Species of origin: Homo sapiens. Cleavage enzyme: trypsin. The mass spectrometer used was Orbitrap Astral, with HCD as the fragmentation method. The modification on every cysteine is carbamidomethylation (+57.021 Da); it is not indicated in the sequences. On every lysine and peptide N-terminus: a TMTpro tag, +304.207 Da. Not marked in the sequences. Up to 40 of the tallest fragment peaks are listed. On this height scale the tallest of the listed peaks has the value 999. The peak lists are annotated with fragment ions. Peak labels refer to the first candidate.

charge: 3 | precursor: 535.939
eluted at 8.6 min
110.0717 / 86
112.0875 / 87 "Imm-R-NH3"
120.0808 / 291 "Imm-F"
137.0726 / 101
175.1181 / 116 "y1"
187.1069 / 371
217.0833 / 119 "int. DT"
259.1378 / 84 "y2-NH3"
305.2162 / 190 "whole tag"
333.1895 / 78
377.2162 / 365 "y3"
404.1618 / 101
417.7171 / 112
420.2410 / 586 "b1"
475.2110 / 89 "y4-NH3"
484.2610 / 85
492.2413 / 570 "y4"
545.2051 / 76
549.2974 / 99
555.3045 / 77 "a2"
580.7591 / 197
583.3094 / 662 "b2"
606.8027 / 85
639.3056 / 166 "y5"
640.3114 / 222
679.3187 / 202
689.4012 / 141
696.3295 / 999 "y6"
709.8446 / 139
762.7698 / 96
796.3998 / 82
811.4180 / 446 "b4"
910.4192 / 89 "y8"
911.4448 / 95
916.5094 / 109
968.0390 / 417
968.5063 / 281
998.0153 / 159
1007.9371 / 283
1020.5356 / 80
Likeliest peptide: DYLDVGFDTTR
Probability: 0.99
PTMs: only the fixed ones
Theoretical neutral mass: 1604.8007 Da
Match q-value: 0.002
Protein match: Collagen alpha-3(VI) chain (COL6A3, P12111)
Measured neutral mass: 1604.795 Da